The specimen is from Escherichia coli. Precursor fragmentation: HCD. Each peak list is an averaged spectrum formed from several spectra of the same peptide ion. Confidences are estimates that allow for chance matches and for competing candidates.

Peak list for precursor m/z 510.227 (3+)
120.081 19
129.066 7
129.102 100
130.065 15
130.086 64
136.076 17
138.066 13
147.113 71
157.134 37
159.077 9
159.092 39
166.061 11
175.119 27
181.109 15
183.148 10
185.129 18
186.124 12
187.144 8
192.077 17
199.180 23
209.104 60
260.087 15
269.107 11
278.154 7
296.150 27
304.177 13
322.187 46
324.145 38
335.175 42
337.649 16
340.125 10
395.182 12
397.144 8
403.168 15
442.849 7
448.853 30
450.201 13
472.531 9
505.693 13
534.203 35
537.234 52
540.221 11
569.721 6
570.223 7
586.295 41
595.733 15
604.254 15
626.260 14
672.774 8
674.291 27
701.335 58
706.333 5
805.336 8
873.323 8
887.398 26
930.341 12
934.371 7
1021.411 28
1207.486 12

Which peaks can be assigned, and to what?
y(1) +K at 147.113; y(2) +M at 278.154; y(3) +G at 335.175; y(4) +D at 450.201; y(5) +S at 537.234; y(6) +H at 674.291; y(6)++ at 337.649; y(7) +M at 805.336; y(7)++ at 403.168; y(8) +E at 934.371; y(9) +S at 1021.411; y(10) +W at 1207.486; y(10)++ at 604.254; y(11)++ +H at 672.774; y(11)+++ at 448.853; y(12)+++ +A at 472.531; b(2) +IA at 185.129; b(3) +H at 322.187; b(11)++ at 626.260; y(1)-H2O at 129.102; y(1)-NH3 at 130.086; y(10)-NH3++ at 595.733; b(3)-H2O at 304.177; b(6)-H2O at 706.333; a(2) at 157.134; int AH-CO at 181.109; int AH at 209.104; int SDG at 260.087; int MH at 269.107; int HW-CO at 296.150; int HW at 324.145; int HSD at 340.125; int AHW at 395.182; int HSDG at 397.144; int WSEM at 534.203; int HWSE at 540.221; Imm-W at 159.092

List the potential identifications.
IAHWSEMHSDGMK (0.99)